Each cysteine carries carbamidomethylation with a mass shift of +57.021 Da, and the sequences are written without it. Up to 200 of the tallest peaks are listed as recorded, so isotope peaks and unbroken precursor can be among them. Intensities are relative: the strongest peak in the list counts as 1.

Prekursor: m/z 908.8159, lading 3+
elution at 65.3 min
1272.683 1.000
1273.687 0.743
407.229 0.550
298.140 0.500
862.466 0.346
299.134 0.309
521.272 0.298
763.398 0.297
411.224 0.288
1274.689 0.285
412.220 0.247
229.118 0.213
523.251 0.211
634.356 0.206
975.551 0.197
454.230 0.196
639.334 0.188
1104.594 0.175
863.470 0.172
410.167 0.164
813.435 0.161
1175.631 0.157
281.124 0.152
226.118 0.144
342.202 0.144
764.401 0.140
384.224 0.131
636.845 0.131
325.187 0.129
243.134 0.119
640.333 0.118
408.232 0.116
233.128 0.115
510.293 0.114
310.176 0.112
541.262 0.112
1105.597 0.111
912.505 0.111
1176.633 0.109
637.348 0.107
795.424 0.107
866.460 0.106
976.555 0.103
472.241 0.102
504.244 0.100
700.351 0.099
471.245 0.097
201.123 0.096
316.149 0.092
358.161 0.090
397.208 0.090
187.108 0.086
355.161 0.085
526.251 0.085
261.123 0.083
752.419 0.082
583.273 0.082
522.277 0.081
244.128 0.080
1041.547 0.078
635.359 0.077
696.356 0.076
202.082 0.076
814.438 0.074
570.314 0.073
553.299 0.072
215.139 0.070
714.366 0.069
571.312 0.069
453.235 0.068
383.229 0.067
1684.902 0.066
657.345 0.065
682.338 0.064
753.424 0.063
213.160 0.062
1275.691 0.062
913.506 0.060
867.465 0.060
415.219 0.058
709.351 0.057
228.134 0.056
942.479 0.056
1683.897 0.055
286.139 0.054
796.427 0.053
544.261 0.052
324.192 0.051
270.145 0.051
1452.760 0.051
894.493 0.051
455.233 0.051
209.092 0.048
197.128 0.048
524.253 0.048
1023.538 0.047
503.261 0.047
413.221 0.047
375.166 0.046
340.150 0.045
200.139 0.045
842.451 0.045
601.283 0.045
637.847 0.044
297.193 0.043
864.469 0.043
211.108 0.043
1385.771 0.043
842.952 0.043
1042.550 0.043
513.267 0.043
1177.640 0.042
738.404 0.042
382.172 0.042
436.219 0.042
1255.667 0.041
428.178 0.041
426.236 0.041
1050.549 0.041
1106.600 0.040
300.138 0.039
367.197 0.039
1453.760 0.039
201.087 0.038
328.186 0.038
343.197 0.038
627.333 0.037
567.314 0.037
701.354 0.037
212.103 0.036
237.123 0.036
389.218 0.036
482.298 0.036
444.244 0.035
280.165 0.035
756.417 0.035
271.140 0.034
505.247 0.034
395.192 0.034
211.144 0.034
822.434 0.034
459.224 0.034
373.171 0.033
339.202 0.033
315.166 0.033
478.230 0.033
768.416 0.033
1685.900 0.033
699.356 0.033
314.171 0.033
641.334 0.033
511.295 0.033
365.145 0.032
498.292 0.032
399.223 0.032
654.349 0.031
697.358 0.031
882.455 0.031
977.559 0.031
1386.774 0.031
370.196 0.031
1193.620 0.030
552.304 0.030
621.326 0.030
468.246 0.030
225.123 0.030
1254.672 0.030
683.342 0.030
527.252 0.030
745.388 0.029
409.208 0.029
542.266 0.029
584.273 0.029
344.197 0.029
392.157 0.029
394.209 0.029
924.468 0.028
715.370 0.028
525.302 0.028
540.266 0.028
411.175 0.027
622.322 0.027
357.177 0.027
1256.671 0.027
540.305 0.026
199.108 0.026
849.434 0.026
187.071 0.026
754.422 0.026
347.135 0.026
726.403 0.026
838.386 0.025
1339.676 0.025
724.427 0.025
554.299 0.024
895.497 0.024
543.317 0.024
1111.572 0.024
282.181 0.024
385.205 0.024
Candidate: GVSVEVELVEPSNLPAELVELNPYK
ID confidence: 0.99
Other candidates: nothing close
Theoretical neutral mass: 2723.4269 Da
Precursor mass error: -0.4 ppm
Bonds covered: 18 of 24
Species: Aliivibrio salmonicida
Neutral mass: 2723.426 Da
Order not fixed by the main ion series: G1-S3, V6-E7, P11-N13, Y24-K25
Peak annotations: y2 at 310.176, y3 at 407.229, y4 at 521.272, y5 at 634.356, y6 at 763.398, y7 at 862.466, y8 at 975.551, y9 at 1104.594, y10 at 1175.631, y11 at 1272.683, y11 2+ at 636.845, y12 at 1385.771, y15 at 1683.897, y15 2+ at 842.451, b3 at 244.128, b4 at 343.197, b5 at 472.241, b7 at 700.351, b8 at 813.435, b9 at 912.505, b10 at 1041.547, b13 at 1339.676, b14 at 1452.760, y3-H2O at 389.218, y4-H2O at 503.261, y4-NH3 at 504.244, y6-H2O at 745.388, y11-H2O at 1254.672, y11-NH3 at 1255.667, b3-H2O at 226.118, b4-H2O at 325.187, b5-H2O at 454.230, b6-H2O at 553.299, b7-H2O at 682.338, b8-H2O at 795.424, b9-H2O at 894.493, b10-H2O at 1023.538, a5 at 444.244, int VS at 187.108, int NL-CO at 200.139, int AE at 201.087, int VE-CO at 201.123, int SN at 202.082, int VE-H2O at 211.108, int LP at 211.144, int NP at 212.103, int LV at 213.160, int EL-CO at 215.139, int EL-H2O at 225.123, int NL at 228.134, int VE at 229.118, int PY-CO at 233.128, int EL at 243.134, int PY at 261.123, int PSN-H2O at 281.124, int LPA at 282.181, int PAE at 298.140, int PSN at 299.134, int AEL at 314.171, int SNL at 315.166, int SVE at 316.149, int VEL-H2O at 324.192, int VEV at 328.186, int EVE-H2O at 340.150, int VEL at 342.202, int ELN at 357.177, int EVE at 358.161, int NPY at 375.166, int LPAE at 411.224, int PSNL at 412.220, int VSVE at 415.219, int EPSN at 428.178, int EVEL at 471.245, int PAELV at 510.293, int PAELVE at 639.334, int PSN M+1 at 300.138, y3 M+1 at 408.232, int PSNL M+1 at 413.221, b5-H2O M+1 at 455.233, y4-NH3 M+1 at 505.247, int PAELV M+1 at 511.295, y4 M+1 at 522.277, b6-H2O M+1 at 554.299, y5 M+1 at 635.359, y11 2+ M+1 at 637.348, y11 2+ M+2 at 637.847, int PAELVE M+1 at 640.333, int PAELVE M+2 at 641.334, b7-H2O M+1 at 683.342, b7 M+1 at 701.354, y6 M+1 at 764.401, b8-H2O M+1 at 796.427, b8 M+1 at 814.438, y15 2+ M+1 at 842.952, y7 M+1 at 863.470, y7 M+2 at 864.469, b9-H2O M+1 at 895.497, b9 M+1 at 913.506, y8 M+1 at 976.555, y8 M+2 at 977.559, b10 M+1 at 1042.550, y9 M+1 at 1105.597, y9 M+2 at 1106.600, y10 M+1 at 1176.633, y10 M+2 at 1177.640, y11-NH3 M+1 at 1256.671, y11 M+1 at 1273.687, y11 M+2 at 1274.689, y11 M+3 at 1275.691, y12 M+1 at 1386.774, b14 M+1 at 1453.760, y15 M+1 at 1684.902, y15 M+2 at 1685.900

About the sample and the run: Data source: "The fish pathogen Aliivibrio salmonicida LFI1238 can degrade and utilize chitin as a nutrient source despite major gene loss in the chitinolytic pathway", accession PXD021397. The biological source of the sample is Aliivibrio salmonicida LFI1238. Sample conditions: strain: LFI1238; medium: minimal medium with 1% beta-chitin as sole carbon source; time: mid-exponential phase. Digestion was done with trypsin. Which instrument and fragmentation? Q Exactive and HCD.